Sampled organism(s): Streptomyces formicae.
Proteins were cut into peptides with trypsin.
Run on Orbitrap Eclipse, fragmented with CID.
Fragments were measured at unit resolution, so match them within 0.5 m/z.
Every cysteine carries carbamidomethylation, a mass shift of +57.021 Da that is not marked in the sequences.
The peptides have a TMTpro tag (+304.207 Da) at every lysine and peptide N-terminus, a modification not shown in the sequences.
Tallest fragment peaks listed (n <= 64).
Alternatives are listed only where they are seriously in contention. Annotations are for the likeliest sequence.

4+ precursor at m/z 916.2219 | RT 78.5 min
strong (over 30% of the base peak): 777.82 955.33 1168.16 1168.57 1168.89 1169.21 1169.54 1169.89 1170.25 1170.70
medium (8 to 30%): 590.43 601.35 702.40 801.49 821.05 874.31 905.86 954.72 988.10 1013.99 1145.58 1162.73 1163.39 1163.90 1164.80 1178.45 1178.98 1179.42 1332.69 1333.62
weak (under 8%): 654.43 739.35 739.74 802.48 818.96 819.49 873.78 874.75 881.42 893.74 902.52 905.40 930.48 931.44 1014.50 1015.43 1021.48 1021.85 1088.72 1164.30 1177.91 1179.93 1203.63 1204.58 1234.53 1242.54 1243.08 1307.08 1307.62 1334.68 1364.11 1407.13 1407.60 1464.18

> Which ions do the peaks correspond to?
[(601.35, "y5"), (702.40, "y6"), (801.49, "y7"), (930.48, "y8"), (1203.63, "y10"), (1332.69, "y11"), (1178.45, "y19^2"), (590.43, "b5^2"), (654.43, "b6^2"), (777.82, "b14^3"), (954.72, "b18^3"), (1163.39, "b24^3"), (1169.21, "y19-H2O^2"), (1162.73, "b5-NH3"), (802.48, "y7 iso1"), (1204.58, "y10 iso1"), (1333.62, "y11 iso1")]

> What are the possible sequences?
KLSLEQSLEFCRDDECIEVTPETVR
Confidence: 99%